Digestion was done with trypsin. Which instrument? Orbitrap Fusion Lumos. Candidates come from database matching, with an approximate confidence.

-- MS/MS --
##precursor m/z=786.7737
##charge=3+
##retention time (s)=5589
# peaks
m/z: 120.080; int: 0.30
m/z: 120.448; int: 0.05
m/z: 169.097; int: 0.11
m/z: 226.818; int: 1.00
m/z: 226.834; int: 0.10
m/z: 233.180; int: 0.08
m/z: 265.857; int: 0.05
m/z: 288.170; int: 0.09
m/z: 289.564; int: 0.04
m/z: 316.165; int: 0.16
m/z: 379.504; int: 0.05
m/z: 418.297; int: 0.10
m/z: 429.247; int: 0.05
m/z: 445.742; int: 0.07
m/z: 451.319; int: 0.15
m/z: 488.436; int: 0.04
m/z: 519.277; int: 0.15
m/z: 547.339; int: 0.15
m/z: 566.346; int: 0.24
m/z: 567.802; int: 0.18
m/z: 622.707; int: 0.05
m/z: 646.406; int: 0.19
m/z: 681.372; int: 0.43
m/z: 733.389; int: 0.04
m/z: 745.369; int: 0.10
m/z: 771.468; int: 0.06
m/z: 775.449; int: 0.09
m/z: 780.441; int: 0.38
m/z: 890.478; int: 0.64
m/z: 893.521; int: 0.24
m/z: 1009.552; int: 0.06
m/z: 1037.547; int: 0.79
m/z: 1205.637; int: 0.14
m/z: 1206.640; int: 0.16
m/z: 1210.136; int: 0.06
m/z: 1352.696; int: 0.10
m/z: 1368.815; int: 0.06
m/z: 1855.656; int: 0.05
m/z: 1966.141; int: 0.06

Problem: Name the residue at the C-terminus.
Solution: That is lysine (K).

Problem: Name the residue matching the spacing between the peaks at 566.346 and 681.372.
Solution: The observed gap, 115.026, agrees with the residue mass of aspartate (D), 115.027.

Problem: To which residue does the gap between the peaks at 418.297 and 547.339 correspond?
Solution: Gap 129.042: glutamate (E), residue mass 129.043.

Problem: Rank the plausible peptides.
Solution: (tmtpro)-IEVEDFPAFILVDDK(tmtpro)
Confidence: almost certain

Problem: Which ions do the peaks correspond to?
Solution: 120.080 is Imm-F | 169.097 is internal-PA | 316.165 is internal-FPA | 418.297 is b1 | 429.247 is internal-PAFI | 451.319 is y1 | 547.339 is b2 | 566.346 is y2 | 646.406 is b3 | 681.372 is y3 | 775.449 is b4 | 780.441 is y4 | 890.478 is b5 | 893.521 is y5 | 1009.552 is a6 | 1037.547 is b6 | 1205.637 is b8 | 1206.640 is b8 isotope | 1352.696 is b9

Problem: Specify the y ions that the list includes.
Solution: y1, y2, y3, y4 and y5.

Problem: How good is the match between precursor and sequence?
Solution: Calculation gives m/z 786.7745, hence an error of -1.0 ppm.